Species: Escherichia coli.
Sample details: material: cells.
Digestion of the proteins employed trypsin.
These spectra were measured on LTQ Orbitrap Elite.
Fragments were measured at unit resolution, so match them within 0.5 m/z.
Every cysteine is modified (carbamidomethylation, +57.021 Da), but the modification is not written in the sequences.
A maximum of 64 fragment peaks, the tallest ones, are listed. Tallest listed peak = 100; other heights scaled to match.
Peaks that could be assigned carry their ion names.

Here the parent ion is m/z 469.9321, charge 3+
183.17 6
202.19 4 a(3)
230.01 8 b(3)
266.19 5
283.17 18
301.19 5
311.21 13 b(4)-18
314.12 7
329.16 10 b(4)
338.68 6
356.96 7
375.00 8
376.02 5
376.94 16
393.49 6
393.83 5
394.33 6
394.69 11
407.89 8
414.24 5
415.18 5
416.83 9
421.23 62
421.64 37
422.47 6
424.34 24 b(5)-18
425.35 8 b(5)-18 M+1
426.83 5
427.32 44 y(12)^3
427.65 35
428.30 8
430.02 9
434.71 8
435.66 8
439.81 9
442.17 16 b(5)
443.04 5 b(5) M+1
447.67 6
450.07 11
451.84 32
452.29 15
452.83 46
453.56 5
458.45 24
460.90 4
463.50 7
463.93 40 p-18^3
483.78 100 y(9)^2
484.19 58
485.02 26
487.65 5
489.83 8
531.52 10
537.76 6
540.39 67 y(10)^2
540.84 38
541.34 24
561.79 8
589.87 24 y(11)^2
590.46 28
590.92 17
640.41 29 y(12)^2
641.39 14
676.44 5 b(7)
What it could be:
1. GATVLPHGTGRSVR (confidence 90%)
Mods: none
Calculated mass: 1406.7742 Da
Precursor error: +0.2 ppm
Share of listed intensity explained: 36%
Cleavages seen: 5 of 13
Source protein: Large ribosomal subunit protein uL1 (rplA, P0A7L2)
Protein positions: 61-74
Species: Escherichia coli